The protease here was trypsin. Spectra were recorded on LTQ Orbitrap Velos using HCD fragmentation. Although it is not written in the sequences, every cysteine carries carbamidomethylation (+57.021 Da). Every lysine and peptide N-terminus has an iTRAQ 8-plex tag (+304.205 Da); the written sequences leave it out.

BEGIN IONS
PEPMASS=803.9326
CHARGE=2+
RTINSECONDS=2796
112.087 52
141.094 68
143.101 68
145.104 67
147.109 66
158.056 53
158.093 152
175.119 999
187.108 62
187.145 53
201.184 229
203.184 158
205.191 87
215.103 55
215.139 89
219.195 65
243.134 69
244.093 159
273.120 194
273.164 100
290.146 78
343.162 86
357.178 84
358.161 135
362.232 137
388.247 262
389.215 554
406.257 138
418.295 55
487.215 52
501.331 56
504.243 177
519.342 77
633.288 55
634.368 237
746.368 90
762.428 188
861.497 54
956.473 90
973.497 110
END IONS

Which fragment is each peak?
175.119	y1 +R
290.146	y2 +D
389.215	y3 +V
504.243	y4 +D
633.288	y5 +E
746.368	y6 +L
973.497	y8 +QV
406.257	b1 +T
519.342	b2 +L
634.368	b3 +D
762.428	b4 +Q
861.497	b5 +V
158.093	y1-NH3
273.120	y2-NH3
487.215	y4-NH3
956.473	y8-NH3
501.331	b2-H2O
187.108	internal-DV-CO
215.103	internal-DV
215.139	internal-LE-CO
243.134	internal-LE
244.093	internal-DQ
343.162	internal-DQV
357.178	internal-LDQ
358.161	internal-LED
112.087	immonium R-NH3

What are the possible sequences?
- TLDQVLEDVDR	0.99

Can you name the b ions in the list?
b1, b2, b3, b4 and b5.